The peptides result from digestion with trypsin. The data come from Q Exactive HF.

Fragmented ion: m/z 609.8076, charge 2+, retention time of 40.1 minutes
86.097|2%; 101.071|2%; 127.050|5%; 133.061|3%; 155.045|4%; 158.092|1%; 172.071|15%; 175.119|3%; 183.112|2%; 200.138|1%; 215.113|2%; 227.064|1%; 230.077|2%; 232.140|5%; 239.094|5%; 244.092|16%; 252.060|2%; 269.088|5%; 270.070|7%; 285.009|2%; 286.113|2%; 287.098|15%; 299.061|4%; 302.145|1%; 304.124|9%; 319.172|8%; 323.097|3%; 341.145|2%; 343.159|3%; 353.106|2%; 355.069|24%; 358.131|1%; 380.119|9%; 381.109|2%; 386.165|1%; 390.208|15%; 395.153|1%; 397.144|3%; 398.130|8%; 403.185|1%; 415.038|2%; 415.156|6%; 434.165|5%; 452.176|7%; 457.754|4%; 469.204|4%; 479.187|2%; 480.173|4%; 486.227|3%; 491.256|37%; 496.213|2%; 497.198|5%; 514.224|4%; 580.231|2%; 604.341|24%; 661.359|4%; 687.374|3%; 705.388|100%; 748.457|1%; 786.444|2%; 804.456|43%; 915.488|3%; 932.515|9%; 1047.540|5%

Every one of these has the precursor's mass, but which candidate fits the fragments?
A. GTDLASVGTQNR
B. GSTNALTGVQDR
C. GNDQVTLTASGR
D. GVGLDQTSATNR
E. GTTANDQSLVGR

C.

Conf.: 99%
Peak identities:
ion	m/z
y1	175.119
y2	232.140
y3	319.172
y4	390.208
y5	491.256
y6	604.341
y7	705.388
y8	804.456
y9	932.515
y10	1047.540
b2	172.071
b3	287.098
b4	415.156
b5	514.224
y1-NH3	158.092
y2-NH3	215.113
y3-NH3	302.145
y7-H2O	687.374
y8-H2O	786.444
y9-NH3	915.488
y9-H2O^2+	457.754
b2-NH3	155.045
b3-H2O	269.088
b3-NH3	270.070
b4-H2O	397.144
b4-NH3	398.130
b5-H2O	496.213
b5-NH3	497.198
a5	486.227
int ND	230.077
int DQ	244.092
int DQV	343.159
imm. L/I	86.097
imm. Q	101.071